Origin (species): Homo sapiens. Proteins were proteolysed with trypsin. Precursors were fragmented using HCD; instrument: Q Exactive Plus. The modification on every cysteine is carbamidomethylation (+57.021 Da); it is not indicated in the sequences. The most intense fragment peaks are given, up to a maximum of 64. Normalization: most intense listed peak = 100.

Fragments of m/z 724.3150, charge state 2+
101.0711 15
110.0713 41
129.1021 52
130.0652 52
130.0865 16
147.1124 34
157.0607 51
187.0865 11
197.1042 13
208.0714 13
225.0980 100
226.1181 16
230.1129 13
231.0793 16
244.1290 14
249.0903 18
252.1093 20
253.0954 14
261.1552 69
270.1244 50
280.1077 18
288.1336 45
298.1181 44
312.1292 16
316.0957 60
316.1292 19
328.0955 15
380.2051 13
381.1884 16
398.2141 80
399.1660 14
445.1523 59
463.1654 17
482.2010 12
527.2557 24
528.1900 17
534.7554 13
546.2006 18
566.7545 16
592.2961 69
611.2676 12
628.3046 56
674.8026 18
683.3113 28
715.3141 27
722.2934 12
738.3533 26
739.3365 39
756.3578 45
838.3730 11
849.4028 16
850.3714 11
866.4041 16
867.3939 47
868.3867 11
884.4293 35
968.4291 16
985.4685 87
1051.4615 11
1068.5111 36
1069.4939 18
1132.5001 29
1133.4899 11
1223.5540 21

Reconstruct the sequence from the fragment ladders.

The neutral mass of the precursor (m/z 724.3150, 2+) is 1446.615 Da.

From a start of water plus a proton (19.018), the y ions read from the C-terminal end:
y1 147.1124: +128.0946 = K
y2 261.1552: +114.0428 = N
y3 398.2141: +137.0589 = H
y4 527.2557: +129.0416 = E
y5 628.3046: +101.0489 = T
y6 756.3578: +128.0532 = Q
y8 985.4685: +229.1107 = a mass that would fit Q + T
y9 1132.5001: +147.0316 = M(+15.99)
Gap from the last y ion to MH+: 315.12 = a mass that would fit E + W

Beginning at a proton (1.007), read the b ions from the N-terminus:
b2 316.1292: +315.1219 = a mass that would fit E + W
b3 463.1654: +147.0362 = M(+15.99)

Partial sequence: <gap 315.1219>M[Oxidation]<gap 229.1107>QTEHNK.

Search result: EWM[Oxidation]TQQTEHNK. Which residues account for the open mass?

EW weighs 315.122, for the gap of 315.1219.
TQ weighs 229.106, for the gap of 229.1107.
Whole peptide: calculated 1446.620 Da, measured 1446.615.

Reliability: 99%
Fragment matches:
* 101.07 = imm(Q)
* 110.07 = imm(H)
* 129.10 = y1-H2O
* 130.09 = y1-NH3
* 147.11 = y1
* 230.11 = internal-TQ
* 231.08 = internal-M[Oxidation]T-H2O
* 244.13 = y2-NH3
* 249.09 = internal-M[Oxidation]T
* 252.11 = internal-HN
* 261.16 = y2
* 288.13 = a2
* 298.12 = b2-H2O
* 316.13 = b2
* 380.21 = y3-H2O
* 381.19 = y3-NH3
* 398.21 = y3
* 399.17 = b3-CH4SO
* 445.15 = b3-H2O
* 463.17 = b3
* 482.20 = internal-TEHN
* 527.26 = y4
* 534.76 = y9-CH4SO 2+
* 546.20 = b4-H2O
* 566.75 = y9 2+
* 628.30 = y5
* 715.31 = precursor-H2O 2+
* 738.35 = y6-H2O
* 739.34 = y6-NH3
* 756.36 = y6
* 866.40 = y7-H2O
* 867.39 = y7-NH3
* 985.47 = y8
* 1068.51 = y9-CH4SO
* 1132.50 = y9